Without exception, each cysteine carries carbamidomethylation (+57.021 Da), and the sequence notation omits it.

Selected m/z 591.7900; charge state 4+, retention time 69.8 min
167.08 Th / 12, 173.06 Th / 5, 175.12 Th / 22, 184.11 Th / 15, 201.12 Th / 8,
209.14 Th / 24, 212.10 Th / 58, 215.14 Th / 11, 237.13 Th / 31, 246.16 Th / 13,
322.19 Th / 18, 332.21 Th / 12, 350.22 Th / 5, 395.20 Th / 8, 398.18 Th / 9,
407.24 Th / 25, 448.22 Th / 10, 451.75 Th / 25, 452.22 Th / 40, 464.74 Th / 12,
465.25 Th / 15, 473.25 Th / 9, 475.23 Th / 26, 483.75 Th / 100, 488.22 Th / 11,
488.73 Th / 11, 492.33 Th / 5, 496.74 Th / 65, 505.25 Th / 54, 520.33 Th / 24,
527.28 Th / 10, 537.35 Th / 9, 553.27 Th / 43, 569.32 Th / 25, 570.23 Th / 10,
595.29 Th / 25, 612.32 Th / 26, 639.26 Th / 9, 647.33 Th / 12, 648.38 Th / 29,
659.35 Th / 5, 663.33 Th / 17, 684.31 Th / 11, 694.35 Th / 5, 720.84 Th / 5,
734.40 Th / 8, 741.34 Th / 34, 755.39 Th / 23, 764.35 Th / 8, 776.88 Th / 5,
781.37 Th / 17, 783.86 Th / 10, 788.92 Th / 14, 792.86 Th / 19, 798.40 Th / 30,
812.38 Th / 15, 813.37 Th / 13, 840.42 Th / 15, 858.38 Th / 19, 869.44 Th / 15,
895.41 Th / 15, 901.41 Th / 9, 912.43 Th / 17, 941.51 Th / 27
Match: HVIGLQM(+15.99)GSNRGASQAGMTGYGR
Reliability: secure
Mods: oxidation on M7 | Elemental formula: C96H158N34O32S2 | Calculated mass: 2363.1223 Da | Mass error: +3.6 ppm | Intensity explained: 27% | Source protein: Transgelin (TAGLN, Q01995) | Residues: 173-195 | Species: Homo sapiens
Ions assigned: 175.12 = y1, 209.14 = a2, 237.13 = b2, 332.21 = b3-H2O, 350.22 = b3, 395.20 = y3, 407.24 = b4, 452.22 = y4, 492.33 = a5, 520.33 = b5, 553.27 = y5, 648.38 = b6, 684.31 = y6, 741.34 = y7, 776.88 = b15++, 812.38 = y8

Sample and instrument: The sample comes from Homo sapiens. The enzyme used for digestion was trypsin. MS2 fragmentation method: HCD.